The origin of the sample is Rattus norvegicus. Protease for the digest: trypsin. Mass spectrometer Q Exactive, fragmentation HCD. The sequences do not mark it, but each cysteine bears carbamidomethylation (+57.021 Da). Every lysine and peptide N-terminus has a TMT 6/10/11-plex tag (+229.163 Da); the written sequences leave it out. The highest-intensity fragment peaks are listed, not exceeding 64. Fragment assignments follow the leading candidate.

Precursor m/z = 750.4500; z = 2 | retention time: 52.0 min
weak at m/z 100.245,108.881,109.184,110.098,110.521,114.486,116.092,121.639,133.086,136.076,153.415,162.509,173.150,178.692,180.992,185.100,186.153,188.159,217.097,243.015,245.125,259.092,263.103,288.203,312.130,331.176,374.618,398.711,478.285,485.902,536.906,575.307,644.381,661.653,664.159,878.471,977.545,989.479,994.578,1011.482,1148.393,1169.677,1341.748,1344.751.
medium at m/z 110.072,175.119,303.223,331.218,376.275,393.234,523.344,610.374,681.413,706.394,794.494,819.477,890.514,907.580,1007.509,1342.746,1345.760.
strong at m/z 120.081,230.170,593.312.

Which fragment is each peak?
tag ion = 230.170, b3 = 593.312, Imm-F = 120.081, y1 = 376.275, y4 = 681.413, b4 = 706.394, y3 = 610.374, b5 = 819.477, y5 = 794.494, b6 = 890.514, a1 = 303.223, y6 = 907.580, y2 = 523.344, b1 = 331.218, internal FD = 263.103, y8 = 1169.677, b2 = 478.285, b7 = 977.545, b3-H2O = 575.307

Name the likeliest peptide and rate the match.
TFDILASFK
ID confidence: 99%
Lower-ranked matches: none found

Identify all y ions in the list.
y1, y2, y3, y4, y5, y6 and y8.

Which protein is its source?
Serine (or cysteine) peptidase inhibitor, clade B, member 6b (Serpinb6b, A0A8I5ZQA7), residues 101 to 109.